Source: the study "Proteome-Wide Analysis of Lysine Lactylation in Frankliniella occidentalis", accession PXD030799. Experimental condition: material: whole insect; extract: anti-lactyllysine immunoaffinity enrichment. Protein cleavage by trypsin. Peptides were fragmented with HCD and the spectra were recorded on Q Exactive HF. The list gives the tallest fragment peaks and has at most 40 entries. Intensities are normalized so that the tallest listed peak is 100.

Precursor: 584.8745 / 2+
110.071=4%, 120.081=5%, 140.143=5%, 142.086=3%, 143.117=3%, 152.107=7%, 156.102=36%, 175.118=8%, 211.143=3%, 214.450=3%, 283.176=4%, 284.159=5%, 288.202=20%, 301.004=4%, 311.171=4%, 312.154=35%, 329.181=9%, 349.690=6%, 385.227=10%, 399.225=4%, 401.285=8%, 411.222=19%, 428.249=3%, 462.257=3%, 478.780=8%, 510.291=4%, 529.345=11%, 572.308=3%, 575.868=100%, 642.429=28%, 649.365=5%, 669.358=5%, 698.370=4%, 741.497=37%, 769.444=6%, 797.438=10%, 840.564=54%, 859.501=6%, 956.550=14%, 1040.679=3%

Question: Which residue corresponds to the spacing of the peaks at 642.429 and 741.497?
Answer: The difference is 99.068, which corresponds to valine (V), residue mass 99.068.

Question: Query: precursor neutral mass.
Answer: 1167.734 Da [(m/z − 1.00728) × 2].

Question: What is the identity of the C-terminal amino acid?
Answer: R, that is, arginine.

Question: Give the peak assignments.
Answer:
175.12: y_1 +R
288.20: y_2 +L
401.29: y_3 +L
529.35: y_4 +Q
642.43: y_5 +L
741.50: y_6 +V
840.56: y_7 +V
1040.68: y_8 +K(lac)
329.18: b_2 +QK(lac)
428.25: b_3 +V
311.17: b_2-H2O
312.15: b_2-NH3
411.22: b_3-NH3
510.29: b_4-NH3
575.87: parent-H2O++

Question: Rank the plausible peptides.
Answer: QK(lac)VVLQLLR
Match confidence: probable, 90%

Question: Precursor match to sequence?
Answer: The calculated m/z comes out at 584.8742, for an error of +0.4 ppm.

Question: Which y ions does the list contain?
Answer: y1, y2, y3, y4, y5, y6, y7 and y8.

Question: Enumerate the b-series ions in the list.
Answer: b2 and b3.